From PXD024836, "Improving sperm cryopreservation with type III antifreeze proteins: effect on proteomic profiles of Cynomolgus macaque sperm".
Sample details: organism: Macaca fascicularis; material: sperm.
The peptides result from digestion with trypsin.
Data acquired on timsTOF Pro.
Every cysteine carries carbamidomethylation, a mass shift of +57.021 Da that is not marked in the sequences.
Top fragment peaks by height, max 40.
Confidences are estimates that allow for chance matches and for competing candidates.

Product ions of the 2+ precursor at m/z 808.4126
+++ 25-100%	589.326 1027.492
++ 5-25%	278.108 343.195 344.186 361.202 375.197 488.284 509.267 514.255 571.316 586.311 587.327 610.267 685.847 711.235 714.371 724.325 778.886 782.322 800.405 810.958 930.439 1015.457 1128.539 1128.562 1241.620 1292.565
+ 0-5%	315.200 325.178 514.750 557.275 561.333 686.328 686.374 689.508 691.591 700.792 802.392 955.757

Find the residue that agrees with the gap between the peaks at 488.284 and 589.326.
The spacing of 101.042 matches threonine (T), whose residue mass is 101.048.

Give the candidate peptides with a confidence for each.
1) FVQLTPESQPQDVK	0.99

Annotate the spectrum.
343.195: y3-18
361.202: y3
375.197: b3
488.284: b4
514.255: y9^2
561.333: a5
571.316: b5-18
586.311: y5
589.326: b5
686.374: b6
714.371: y6
930.439: y8
1027.492: y9
1128.539: y10
1241.620: y11

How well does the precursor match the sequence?
The calculated m/z equals 808.4199; accordingly, the error equals -9.1 ppm.

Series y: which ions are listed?
y3, y5, y6, y8, y9, y10 and y11.

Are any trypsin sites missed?
The peptide contains none.

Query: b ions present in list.
b3, b4, b5 and b6.